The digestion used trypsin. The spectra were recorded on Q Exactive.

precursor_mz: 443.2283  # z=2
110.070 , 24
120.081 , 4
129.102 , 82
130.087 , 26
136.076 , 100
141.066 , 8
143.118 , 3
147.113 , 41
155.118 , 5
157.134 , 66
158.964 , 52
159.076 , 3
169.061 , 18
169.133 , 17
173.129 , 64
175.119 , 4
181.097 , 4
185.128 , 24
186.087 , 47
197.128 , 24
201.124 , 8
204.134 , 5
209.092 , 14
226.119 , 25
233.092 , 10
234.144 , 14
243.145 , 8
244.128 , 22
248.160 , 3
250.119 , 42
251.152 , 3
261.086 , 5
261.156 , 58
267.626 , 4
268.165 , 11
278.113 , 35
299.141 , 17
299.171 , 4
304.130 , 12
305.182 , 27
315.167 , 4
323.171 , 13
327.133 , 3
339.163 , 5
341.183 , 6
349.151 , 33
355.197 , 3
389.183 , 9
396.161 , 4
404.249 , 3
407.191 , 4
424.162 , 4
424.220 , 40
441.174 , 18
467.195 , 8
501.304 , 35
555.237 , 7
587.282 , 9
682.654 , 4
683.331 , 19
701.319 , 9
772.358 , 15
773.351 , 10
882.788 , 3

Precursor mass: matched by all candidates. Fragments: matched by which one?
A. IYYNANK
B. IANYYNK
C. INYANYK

The answer is B.

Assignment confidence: 99%
Fragment annotation:
- 147.113: y1 +K
- 261.156: y2 +N
- 424.220: y3 +Y
- 587.282: y4 +Y
- 701.319: y5 +N
- 772.358: y6 +A
- 185.128: b2 +IA
- 299.171: b3 +N
- 129.102: y1-H2O
- 130.087: y1-NH3
- 243.145: y2-H2O
- 244.128: y2-NH3
- 407.191: y3-NH3
- 157.134: a2
- 349.151: internal ANY
- 441.174: internal NYY
- 136.076: immonium Y